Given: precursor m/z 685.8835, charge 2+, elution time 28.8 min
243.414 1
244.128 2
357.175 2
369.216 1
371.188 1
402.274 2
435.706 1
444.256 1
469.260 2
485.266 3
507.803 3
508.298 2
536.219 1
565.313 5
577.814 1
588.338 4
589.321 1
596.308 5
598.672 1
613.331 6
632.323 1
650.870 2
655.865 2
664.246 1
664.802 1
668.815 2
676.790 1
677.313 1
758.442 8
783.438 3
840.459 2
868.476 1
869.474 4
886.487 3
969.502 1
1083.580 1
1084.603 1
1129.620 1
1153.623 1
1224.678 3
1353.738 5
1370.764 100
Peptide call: AGIDKQAVGEIAAK
Chance of being right: 99%
Modified residues: none; Theoretical neutral mass: 1369.7565 Da; Mass error: -3.0 ppm; Matched intensity: 82%; Bonds covered: 9 of 13; Precursor neutral mass: 1369.752 Da
Fragment annotation: 402.27: y4; 588.34: y6 +GE; 758.44: y8 +AV; 886.49: y9 +Q; 507.80: y10^2 +K; 1129.62: y11 +D; 565.31: y11^2; 357.18: b4; 485.27: b5 +K; 613.33: b6 +Q; 783.44: b8 +AV; 840.46: b9 +G; 969.50: b10 +E; 1153.62: b12 +IA; 1224.68: b13 +A; 868.48: y9-H2O; 869.47: y9-NH3; 596.31: b6-NH3; 1370.76: prec

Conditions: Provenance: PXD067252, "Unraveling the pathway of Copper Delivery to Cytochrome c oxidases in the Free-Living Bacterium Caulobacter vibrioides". The analysed material came from Caulobacter vibrioides NA1000. Conditions of this sample: strain: NA1000; material: whole cells. Proteolysis: trypsin. MS instrument: timsTOF Pro.